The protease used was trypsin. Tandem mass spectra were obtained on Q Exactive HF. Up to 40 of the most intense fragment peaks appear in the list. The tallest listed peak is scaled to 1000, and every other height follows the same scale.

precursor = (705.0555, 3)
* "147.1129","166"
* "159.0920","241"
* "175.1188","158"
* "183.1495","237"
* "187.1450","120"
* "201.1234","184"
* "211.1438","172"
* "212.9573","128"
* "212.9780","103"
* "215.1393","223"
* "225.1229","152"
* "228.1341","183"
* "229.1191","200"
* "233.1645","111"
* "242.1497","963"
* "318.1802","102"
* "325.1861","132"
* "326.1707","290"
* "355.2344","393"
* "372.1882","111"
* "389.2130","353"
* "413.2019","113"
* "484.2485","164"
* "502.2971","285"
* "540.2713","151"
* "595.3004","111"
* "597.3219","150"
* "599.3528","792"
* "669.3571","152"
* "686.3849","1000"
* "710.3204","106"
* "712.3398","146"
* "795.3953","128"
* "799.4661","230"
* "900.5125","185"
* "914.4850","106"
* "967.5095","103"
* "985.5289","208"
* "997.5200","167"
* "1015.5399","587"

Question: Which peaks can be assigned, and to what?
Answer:
m/z 147.1129: y1
m/z 183.1495: internal PI-CO
m/z 187.1450: internal TI-CO
m/z 201.1234: internal IS
m/z 211.1438: internal PI
m/z 215.1393: internal TI
m/z 225.1229: b2-NH3
m/z 228.1341: internal LN
m/z 229.1191: internal ID
m/z 242.1497: b2
m/z 325.1861: internal PLN
m/z 326.1707: internal PID
m/z 355.2344: b3
m/z 372.1882: y3-NH3
m/z 389.2130: y3
m/z 413.2019: internal PIDS
m/z 502.2971: b4
m/z 597.3219: internal PIDSAI
m/z 599.3528: b5
m/z 669.3571: y6-NH3
m/z 686.3849: y6
m/z 799.4661: y7
m/z 900.5125: y8
m/z 914.4850: b8
m/z 967.5095: b9-H2O
m/z 985.5289: b9
m/z 997.5200: y9-H2O
m/z 1015.5399: y9

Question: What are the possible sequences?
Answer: {"IQIFPIDSAIDTISPLNQK": "99%"}

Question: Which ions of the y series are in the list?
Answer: y1, y3, y6, y7, y8 and y9.

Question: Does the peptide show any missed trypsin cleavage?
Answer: None.

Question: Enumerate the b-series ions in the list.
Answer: b2, b3, b4, b5, b8 and b9.

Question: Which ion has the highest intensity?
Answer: m/z 686.3849 is due to y6, that is, the last 6 residues (SPLNQK), charge 1+.